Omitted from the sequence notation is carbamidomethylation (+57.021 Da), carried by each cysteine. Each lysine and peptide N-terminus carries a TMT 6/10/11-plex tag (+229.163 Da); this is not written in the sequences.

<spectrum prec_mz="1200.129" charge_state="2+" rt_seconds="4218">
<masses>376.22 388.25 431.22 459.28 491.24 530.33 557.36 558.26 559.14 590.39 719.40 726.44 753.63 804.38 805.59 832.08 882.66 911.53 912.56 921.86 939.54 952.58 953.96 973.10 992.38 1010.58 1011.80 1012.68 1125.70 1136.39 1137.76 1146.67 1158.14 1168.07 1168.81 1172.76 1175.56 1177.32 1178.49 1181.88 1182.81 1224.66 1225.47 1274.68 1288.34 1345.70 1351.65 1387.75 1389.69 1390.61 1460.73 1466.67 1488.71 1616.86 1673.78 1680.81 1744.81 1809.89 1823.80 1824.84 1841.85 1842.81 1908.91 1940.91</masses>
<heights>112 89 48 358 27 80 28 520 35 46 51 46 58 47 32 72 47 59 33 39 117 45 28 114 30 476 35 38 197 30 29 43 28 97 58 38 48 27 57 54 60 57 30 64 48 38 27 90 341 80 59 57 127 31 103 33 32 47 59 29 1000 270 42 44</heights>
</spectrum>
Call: SAAVPAGQTYVDAGYEVDK (high)
PTMs: only the fixed ones
Calculated monoisotopic mass: 2398.2422 Da
Bonds covered: 16 of 18
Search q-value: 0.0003
Interpreted peaks:
y1	376.22
b2	388.25
a3	431.22
b3	459.28
y2	491.24
a4	530.33
b4	558.26
b4 isotope	559.14
y3	590.39
y4	719.40
b6	726.44
b8	911.53
b8 isotope	912.56
y6	939.54
y7	1010.58
b9	1012.68
y8	1125.70
b10	1175.56
y9	1224.66
y9 isotope	1225.47
b11	1274.68
y10	1387.75
b12	1389.69
b12 isotope	1390.61
b13	1460.73
y11	1488.71
y12	1616.86
y13	1673.78
b15	1680.81
y14	1744.81
b16	1809.89
y15-H2O	1823.80
y15	1841.85
y15 isotope	1842.81
b17	1908.91
y16	1940.91

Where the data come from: Organism of origin: Homo sapiens. Exploratory study of the host proteome in bronchoalveolar lavage fluid supernatant from tuberculosis patients, comparing active pretreatment TB cases with clinically cured patients at the end of standard 6-month therapy (one of whom later relapsed). All ten patient samples were multiplexed in a single TMT 10-plex set and fractionated into 10 fractions before LC-MS. Experimental condition: material: bronchoalveolar lavage fluid supernatant; mixed groups: active TB pretreatment and end of treatment in one TMT set; extract: albumin and IgG depleted, C18 StageTip fractionated peptides; fraction: fraction 3. Digest: trypsin. Setup: Orbitrap Fusion Lumos, CID. Expect fragment mass errors of up to 0.5 m/z.